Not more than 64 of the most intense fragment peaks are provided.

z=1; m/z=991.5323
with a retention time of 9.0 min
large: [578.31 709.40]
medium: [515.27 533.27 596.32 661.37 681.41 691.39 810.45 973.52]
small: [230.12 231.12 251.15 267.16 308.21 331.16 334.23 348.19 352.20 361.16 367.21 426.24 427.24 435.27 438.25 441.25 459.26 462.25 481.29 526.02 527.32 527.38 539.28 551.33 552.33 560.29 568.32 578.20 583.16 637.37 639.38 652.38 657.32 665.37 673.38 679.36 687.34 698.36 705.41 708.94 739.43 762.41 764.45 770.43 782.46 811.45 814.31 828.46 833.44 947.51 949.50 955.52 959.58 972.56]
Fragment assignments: 230.12 is b3, 251.15 is int(HL), 331.16 is b4, 352.20 is int(HLT), 367.21 is int(TKH), 438.25 is int(ATKH), 441.25 is b5-H2O, 459.26 is b5, 515.27 is y4-H2O, 533.27 is y4, 568.32 is a6, 578.31 is b6-H2O, 596.32 is b6, 661.37 is y5, 681.41 is a7, 691.39 is b7-H2O, 709.40 is b7, 762.41 is y6, 782.46 is a8, 810.45 is b8, 811.45 is b8 isotope, 833.44 is y7, 973.52 is precursor-H2O
Peptide call: GTATKHLTY (prob. 99%)
Error: +11.7 ppm | Intensity explained: 81% | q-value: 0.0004 | Protein: DNA topoisomerase 2-beta (TOP2B, Q02880) | Protein's organism: Homo sapiens | Precursor neutral mass: 990.525 Da

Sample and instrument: The analysed material came from Homo sapiens. Proteolytic digestion was not part of the sample preparation. Which instrument? timsTOF SCP.